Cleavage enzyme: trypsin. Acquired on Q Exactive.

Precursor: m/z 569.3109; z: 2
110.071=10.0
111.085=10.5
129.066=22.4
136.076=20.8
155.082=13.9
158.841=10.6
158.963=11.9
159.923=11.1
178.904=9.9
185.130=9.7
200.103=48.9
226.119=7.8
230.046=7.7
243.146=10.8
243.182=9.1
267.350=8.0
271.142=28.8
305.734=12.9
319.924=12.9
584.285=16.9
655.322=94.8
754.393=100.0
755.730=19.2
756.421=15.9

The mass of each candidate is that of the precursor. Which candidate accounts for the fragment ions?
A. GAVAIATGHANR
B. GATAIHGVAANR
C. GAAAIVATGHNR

GAAAIVATGHNR, option C.

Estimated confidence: 0.99
Peak assignments: [(584.29, "y5"), (655.32, "y6"), (754.39, "y7"), (129.07, "b2"), (200.10, "b3"), (271.14, "b4"), (243.15, "a4"), (185.13, "internal-AI"), (110.07, "imm. H")]